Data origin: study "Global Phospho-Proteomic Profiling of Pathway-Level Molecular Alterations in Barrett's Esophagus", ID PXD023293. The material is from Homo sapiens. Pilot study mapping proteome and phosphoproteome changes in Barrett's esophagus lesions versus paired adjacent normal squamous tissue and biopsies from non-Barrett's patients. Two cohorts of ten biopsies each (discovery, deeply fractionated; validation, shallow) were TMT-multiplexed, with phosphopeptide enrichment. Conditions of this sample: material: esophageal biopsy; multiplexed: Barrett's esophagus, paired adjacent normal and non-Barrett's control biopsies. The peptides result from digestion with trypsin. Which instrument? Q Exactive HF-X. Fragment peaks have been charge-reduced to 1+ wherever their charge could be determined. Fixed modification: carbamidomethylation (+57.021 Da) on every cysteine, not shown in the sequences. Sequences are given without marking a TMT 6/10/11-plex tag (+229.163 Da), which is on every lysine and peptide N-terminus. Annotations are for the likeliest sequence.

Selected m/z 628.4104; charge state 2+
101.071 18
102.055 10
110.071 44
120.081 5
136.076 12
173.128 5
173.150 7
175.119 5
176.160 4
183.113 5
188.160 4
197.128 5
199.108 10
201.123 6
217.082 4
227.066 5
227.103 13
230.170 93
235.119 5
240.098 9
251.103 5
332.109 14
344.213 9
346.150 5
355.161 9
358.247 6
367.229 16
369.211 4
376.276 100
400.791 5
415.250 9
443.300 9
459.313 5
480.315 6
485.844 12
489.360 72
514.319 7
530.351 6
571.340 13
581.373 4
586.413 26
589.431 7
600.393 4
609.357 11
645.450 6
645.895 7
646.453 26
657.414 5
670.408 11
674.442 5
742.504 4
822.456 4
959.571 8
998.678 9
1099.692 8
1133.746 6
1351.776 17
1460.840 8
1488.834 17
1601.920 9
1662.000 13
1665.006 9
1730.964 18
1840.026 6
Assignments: 376.276 is y1+, 489.360 is y2+, 586.413 is y3+, 742.504 is y5+, 344.213 is b1+, 415.250 is b2+, 514.319 is b3+, 571.340 is b4+, 670.408 is b5+, 230.170 is tag ion
Best candidate: NAVGVPIK 99%
PTMs: only the fixed ones
Calculated monoisotopic mass: 1254.8066 Da
Error: -0.2 ppm
Explained intensity: 42%
Bonds covered: 7 of 7
Organism: Homo sapiens
Measured neutral mass: 1254.806 Da